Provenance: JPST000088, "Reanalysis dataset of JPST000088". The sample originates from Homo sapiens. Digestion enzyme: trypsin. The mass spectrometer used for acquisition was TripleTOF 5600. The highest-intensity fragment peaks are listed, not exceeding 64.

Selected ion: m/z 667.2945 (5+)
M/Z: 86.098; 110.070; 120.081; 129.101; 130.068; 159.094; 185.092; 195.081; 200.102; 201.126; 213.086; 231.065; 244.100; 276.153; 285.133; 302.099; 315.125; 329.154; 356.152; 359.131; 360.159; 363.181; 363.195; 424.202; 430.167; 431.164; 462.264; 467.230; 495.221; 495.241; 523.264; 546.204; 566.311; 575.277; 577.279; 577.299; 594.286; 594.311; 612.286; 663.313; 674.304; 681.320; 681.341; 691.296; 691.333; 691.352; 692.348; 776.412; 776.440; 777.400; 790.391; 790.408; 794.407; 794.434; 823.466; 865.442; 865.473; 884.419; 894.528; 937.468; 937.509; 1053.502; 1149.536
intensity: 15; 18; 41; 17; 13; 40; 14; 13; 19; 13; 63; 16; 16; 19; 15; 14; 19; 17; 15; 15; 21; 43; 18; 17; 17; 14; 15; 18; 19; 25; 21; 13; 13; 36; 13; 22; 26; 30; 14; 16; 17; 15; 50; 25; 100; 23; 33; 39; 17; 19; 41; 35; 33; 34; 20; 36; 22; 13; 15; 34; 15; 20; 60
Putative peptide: ASAGHAVSIAQDDAGADDWETDPDFVNDVSEK [0.90]
Elemental formula: C140H206N38O57
Calculated monoisotopic mass: 3331.4389 Da
Error: -0.8 ppm
Explained intensity: 59%
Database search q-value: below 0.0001
From protein: Src substrate cortactin (CTTN, Q14247)
Protein positions: 4-35
Taxon: Homo sapiens
Neutral mass: 3331.436 Da
Interpreted peaks: [(691.333, "y6"), (213.086, "int. DP"), (1149.536, "y10"), (681.341, "b8"), (363.181, "y3"), (120.081, "imm(F)"), (790.391, "y7"), (159.094, "imm(W)"), (776.412, "b9-H2O"), (575.277, "y10^2+"), (865.442, "b10"), (937.468, "y8"), (794.407, "b9"), (594.311, "b7"), (495.241, "b6"), (276.153, "y2"), (200.102, "int. AQ"), (110.070, "imm(H)"), (129.101, "y1-H2O"), (424.202, "b5"), (674.304, "y6-NH3"), (663.313, "b8-H2O"), (86.098, "imm(L/I)"), (462.264, "y4"), (612.286, "b13^2+"), (302.099, "int. DDA"), (185.092, "int. DP-CO"), (130.068, "y2-NH3^2+"), (201.126, "int. SI"), (577.279, "y5")]